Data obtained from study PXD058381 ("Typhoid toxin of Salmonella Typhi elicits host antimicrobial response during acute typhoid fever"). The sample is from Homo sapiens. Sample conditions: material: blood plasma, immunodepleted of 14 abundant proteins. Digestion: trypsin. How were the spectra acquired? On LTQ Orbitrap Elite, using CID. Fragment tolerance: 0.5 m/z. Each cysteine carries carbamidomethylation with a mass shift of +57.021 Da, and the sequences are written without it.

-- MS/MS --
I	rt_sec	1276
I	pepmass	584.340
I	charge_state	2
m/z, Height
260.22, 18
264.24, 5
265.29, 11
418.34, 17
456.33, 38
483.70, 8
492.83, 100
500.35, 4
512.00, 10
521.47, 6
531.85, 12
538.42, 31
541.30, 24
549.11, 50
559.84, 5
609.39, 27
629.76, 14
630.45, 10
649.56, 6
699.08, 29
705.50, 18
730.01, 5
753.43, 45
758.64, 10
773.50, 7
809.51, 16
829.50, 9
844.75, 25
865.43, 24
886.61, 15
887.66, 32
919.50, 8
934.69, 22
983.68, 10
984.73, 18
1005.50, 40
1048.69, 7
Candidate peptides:
1) SPPKQAEAVLK - very strong
Modified residues: none
Cleavages seen: 7 of 10
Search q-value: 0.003
From protein: Apolipoprotein B-100 (APOB, P04114)
Protein positions: 317-327
Specificity: one end was not made by the enzyme
Labelled peaks: 260.22 [y2], 264.24 [b3-H2O], 521.47 [b5-NH3], 531.85 [y10-H2O++], 538.42 [b5], 609.39 [b6], 630.45 [y6], 758.64 [y7], 809.51 [b8], 886.61 [y8], 983.68 [y9]